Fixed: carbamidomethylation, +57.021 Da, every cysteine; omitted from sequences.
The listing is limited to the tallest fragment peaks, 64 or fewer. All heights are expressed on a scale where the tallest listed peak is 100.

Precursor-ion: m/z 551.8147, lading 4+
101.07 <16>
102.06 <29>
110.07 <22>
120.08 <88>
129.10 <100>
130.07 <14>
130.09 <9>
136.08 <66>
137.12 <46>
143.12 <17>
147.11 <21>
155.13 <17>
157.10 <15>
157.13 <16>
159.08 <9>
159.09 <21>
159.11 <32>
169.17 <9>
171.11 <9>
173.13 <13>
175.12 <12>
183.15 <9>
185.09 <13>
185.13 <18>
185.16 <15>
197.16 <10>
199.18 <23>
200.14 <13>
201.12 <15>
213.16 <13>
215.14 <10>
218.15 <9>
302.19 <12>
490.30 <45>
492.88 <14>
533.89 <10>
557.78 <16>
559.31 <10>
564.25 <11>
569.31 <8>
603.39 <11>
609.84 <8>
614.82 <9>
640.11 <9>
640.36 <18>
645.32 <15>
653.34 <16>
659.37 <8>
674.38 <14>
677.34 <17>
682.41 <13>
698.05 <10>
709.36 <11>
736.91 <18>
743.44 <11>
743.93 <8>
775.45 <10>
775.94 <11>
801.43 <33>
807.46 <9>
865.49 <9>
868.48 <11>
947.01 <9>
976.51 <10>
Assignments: immonium Q at 101.07; immonium E at 102.06; y1-18 at 129.10; y1-17 at 130.09; immonium Y at 136.08; y1 at 147.11; a2 at 157.13; b2 at 185.13; y2-18 at 200.14; y2-17 at 201.12; y2 at 218.15; y6^2 at 302.19; y5 at 490.30; y6 at 603.39; b12^2 at 736.91; y13^2 at 743.44; b13^2 at 801.43; y14^2 at 807.46
Interpretation: LAKYN[Deamidated]QLLRIEEELGSKAK (75%) / LAKYNQ[Deamidated]LLRIEEELGSKAK (15%)
Positional isomers that this scan does not fully resolve.
Protein match: Alpha-enolase (ENO1, P06733)
Protein positions: 404-422
Taxon: Homo sapiens

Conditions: Sample: Homo sapiens. The sample: material: prostate tissue (FFPE radical prostatectomy); extract: whole cell protein extract, SAX fractionated; method: Super-SILAC spike-in reference, Q Exactive. The protein sample was treated with trypsin for digestion. Fragment ions were generated by HCD.